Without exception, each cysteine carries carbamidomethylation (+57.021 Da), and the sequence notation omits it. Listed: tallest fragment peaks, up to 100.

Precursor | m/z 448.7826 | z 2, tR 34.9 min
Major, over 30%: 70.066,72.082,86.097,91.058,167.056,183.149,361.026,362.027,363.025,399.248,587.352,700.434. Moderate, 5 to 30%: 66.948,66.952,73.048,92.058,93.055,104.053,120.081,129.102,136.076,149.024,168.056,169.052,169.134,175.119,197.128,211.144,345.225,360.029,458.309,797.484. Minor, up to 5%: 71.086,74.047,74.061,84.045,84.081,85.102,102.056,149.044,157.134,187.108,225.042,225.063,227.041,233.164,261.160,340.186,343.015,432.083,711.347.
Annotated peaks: y1 +R at 175.12, y3 +AV at 345.23, y4 +I at 458.31, y5 +E at 587.35, y6 +I at 700.43, y7 +P at 797.48, y7++ at 399.25, b2 +VP at 197.13, a2 at 169.13, int PI-CO at 183.15, int PI at 211.14, int PIE at 340.19, P immonium at 70.07, V immonium at 72.08, E-H2O immonium at 84.05, L/I immonium at 86.10, E immonium at 102.06
Best hit: VPIEIAVR (0.99)
PTMs: none; Chemical formula: C41H73N11O11; Calculated mass: 895.5491 Da; Mass error: +1.7 ppm; Backbone bonds with an ion: 6 of 7; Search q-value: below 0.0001; Protein's organism: Caulobacter vibrioides; Measured neutral mass: 895.551 Da; Residues the ladder does not order: A6-V7

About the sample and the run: Source species: Caulobacter vibrioides. Sample conditions: strain: NA1000 derivative; material: cells; extract: anti-FLAG co-immunoprecipitation after formaldehyde crosslinking. The digest was prepared with trypsin. Run on Q Exactive Plus, fragmented with HCD.